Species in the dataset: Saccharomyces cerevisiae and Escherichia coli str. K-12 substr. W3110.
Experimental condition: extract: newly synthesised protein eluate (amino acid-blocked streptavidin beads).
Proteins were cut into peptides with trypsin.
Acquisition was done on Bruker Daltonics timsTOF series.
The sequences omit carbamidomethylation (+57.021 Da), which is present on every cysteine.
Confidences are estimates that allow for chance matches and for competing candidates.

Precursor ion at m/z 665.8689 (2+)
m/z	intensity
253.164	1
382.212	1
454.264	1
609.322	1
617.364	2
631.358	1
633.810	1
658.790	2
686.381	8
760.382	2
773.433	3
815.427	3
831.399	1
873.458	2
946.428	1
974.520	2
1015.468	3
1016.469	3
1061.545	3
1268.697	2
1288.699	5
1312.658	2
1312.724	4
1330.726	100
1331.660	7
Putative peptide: LRSTLDEVIER
Probability: 90%
Modified residues: none; Formula: C56H99N17O20; Precursor mass error: -1.5 ppm; Explained intensity: 76%; Bond coverage: 7 of 10; Source protein: 2-isopropylmalate synthase (leuA, Q8X9Z8); Protein's organism: Escherichia coli
Annotation: b2-NH3 (253.16), y10^2 (609.32), b6 (686.38), y6 (760.38), b7 (815.43), y7 (873.46), y8 (974.52), y9 (1061.55), p (1330.73)